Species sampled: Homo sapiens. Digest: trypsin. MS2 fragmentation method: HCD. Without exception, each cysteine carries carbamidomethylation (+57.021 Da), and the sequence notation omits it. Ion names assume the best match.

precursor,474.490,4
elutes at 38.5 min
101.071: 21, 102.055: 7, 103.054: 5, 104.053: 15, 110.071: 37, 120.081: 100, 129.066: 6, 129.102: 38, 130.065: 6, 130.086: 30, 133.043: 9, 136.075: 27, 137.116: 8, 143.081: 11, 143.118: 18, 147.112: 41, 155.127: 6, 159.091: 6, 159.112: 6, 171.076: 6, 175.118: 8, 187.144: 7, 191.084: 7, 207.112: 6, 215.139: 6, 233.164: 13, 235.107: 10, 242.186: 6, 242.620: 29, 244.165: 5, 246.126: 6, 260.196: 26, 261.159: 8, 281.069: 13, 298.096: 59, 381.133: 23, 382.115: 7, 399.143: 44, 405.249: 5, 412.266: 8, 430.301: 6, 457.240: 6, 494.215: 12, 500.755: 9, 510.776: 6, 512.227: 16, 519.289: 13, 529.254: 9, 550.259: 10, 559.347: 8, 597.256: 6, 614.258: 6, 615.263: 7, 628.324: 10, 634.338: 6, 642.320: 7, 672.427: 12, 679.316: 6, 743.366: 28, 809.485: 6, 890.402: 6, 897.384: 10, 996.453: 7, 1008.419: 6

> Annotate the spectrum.
immonium Q = 101.07, immonium E = 102.06, immonium M = 104.05, immonium H = 110.07, y1-H2O = 129.10, y1-NH3 = 130.09, a1 = 133.04, y1 = 147.11, int. TL-CO = 187.14, int. TL = 215.14, y2-H2O = 242.19, y2 = 260.20, b2 = 298.10, b3-H2O = 381.13, b3 = 399.14, y7++ = 405.25, y4 = 430.30, b4-H2O = 494.22, y9-NH3++ = 510.78, b4 = 512.23, y9++ = 519.29, y5 = 559.35, y11++ = 628.32, y6 = 672.43, y7 = 809.49

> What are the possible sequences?
CHTLQSMNNHLEAVLK
Probability correct: 0.90

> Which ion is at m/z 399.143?
At m/z 399.143 the ion is b3, which denotes the first 3 residues (CHT), charge 1+.

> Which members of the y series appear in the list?
y1, y2, y4, y5, y6, y7, y9 and y11.